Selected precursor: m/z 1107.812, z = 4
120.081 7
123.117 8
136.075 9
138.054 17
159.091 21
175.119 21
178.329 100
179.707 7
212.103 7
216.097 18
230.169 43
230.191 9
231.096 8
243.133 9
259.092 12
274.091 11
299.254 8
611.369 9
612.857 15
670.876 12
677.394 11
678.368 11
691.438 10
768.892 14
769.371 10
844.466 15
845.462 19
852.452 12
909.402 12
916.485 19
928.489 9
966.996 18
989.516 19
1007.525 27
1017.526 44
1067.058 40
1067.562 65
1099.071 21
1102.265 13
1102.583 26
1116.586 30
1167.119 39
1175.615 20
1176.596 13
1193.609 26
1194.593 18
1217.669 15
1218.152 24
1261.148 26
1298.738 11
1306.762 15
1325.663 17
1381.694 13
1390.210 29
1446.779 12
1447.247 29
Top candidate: EELDK(tmt)YWSQQIEESTTVVTTQSAEVGAAETTLTELRR [highly likely]
Modifications: a TMT 6/10/11-plex tag on K5
Calculated monoisotopic mass: 4427.2183 Da
Explained intensity: 57%
Bond coverage: 16 of 36
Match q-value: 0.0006
Neutral mass: 4427.219 Da
Residues whose order the peaks leave open: L3-K5, S8-Q10, S14-T15, S22-R36
Ion assignments:
1067.562 y20^2 13C
1017.526 y19^2
230.169 whole tag
1067.058 y20^2
1167.119 y22^2
1116.586 y21^2
1390.210 y26^2
1007.525 b6
1193.609 b7
1261.148 y24^2
175.119 y1
159.091 W immonium
1175.615 b7-H2O
916.485 y17^2
989.516 b6-H2O
966.996 y18^2
216.097 int(SQ)
1325.663 y25^2
844.466 b5
768.892 b10^2
1176.596 b7-NH3
1381.694 y26-NH3^2
852.452 y16^2
259.092 b2
243.133 int(EL)
136.075 Y immonium
231.096 a2

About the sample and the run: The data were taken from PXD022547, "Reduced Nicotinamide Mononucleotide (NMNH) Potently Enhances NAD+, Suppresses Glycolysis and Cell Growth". Sample origin: Homo sapiens. Recorded for this sample: material: cultured cells. Enzyme used for proteolysis: trypsin. Measured on Orbitrap Fusion Lumos (HCD).